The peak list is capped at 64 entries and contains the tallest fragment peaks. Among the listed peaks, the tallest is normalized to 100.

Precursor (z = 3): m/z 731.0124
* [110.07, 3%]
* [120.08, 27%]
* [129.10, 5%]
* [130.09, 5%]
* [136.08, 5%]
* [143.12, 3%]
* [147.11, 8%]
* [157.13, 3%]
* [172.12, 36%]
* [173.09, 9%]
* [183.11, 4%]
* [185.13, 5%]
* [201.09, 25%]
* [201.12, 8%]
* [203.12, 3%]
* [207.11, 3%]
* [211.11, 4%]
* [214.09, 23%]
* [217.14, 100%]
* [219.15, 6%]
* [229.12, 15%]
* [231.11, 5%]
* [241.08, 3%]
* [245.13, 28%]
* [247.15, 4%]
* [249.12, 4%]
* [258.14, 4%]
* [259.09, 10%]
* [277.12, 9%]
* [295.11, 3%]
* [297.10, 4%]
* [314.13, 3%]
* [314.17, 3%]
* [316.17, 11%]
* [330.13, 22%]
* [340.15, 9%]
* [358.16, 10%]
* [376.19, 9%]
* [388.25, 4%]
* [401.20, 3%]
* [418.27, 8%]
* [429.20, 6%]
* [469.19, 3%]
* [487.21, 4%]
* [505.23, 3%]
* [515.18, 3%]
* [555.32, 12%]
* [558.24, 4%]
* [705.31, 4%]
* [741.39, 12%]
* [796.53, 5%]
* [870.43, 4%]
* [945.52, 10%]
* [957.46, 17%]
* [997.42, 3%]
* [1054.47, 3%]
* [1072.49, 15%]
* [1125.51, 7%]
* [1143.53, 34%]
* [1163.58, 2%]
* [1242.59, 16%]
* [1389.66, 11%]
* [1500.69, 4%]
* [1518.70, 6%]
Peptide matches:
  MLAEEVEFVADSEGEHGTLK - 99%
Modified residues: none
Formula: C94H147N23O35S
Precursor mass error: +0.1 ppm
Share of listed intensity explained: 76%
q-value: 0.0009
Protein match: Pre-rRNA-processing protein TSR1 homolog (LOC118262148, A0A9R0E2N4)
Neutral mass: 2190.015 Da
Termini: one end was not made by the enzyme
Order taken from the database: M1-L2, E4-V6, G14-E15, G17-L19
Matched peaks: 217.14 is a2, 1143.53 is y11, 245.13 is b2, 120.08 is F immonium, 201.09 is int AE, 330.13 is int AEE, 957.46 is y9, 1242.59 is y12, 1072.49 is y10, 229.12 is int EV, 555.32 is y5, 741.39 is y7, 1389.66 is y13, 316.17 is b3, 259.09 is int EE, 358.16 is int EEV, 277.12 is int EF, 376.19 is int VEF, 340.15 is int EEV-H2O, 173.09 is int AE-CO, 147.11 is y1, 201.12 is y4-NH3^2+, 418.27 is y4, 1125.51 is y11-H2O, 429.20 is int AEEV, 1518.70 is y14, 129.10 is y1-H2O, 185.13 is int LA, 130.09 is y1-NH3, 249.12 is int EF-CO, 211.11 is int EV-H2O, 870.43 is y8, 1500.69 is y14-H2O, 1054.47 is y10-H2O, 110.07 is H immonium, 241.08 is int EE-H2O, 157.13 is int LA-CO, 314.17 is int LAE, 505.23 is int EVEF

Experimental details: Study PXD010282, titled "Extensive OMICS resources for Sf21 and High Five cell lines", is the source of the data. Organisms in this study: Spodoptera frugiperda and Trichoplusia ni. Experimental condition: strain: Sf21; material: cells; extract: tryptic peptides, high pH reversed-phase prefractionated; method: MaxQuant Andromeda peak list, HCD FTMS. The peptides come from proteins digested with trypsin. The software merged each recognised isotope cluster into one peak at charge 1.